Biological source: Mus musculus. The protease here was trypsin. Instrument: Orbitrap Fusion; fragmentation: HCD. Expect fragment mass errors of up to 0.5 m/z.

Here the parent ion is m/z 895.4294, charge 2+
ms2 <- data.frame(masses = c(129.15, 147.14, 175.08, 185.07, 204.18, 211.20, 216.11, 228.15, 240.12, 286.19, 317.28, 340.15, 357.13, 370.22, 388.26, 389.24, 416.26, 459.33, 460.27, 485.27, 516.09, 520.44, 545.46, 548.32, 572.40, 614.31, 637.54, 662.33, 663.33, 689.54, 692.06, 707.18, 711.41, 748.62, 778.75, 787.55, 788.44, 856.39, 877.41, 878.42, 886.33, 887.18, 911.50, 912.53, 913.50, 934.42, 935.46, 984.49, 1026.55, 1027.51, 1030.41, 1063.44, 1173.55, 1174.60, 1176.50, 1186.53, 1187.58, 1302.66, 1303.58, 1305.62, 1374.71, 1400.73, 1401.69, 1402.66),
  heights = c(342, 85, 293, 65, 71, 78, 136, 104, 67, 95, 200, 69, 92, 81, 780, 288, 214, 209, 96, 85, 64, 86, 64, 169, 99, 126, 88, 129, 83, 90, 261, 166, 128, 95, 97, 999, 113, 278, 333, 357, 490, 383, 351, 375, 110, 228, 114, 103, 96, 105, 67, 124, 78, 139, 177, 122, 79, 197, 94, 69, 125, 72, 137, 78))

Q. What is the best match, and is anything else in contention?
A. AREQELEACSQELQR, probability 0.99

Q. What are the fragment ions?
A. p-H2O^2+ at 886.33, y1 at 175.08, b7 at 856.39, y8 at 934.42, y3 at 416.26, y10 at 1176.50, b5 at 614.31, b12 at 1374.71, y9 at 1063.44, y8 isotope at 935.46, b2 at 228.15, y2-NH3 at 286.19, b3 at 357.13, b4 at 485.27, b2-NH3 at 211.20, y11 at 1305.62, b3-NH3 at 340.15, b9 at 1030.41, y4 at 545.46

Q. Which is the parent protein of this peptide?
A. Leucine zipper putative tumor suppressor 2 (Lzts2, Q91YU6), residues 503 to 517.

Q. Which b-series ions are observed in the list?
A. b2, b3, b4, b5, b7, b9 and b12.

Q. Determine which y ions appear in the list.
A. y1, y3, y4, y8, y9, y10 and y11.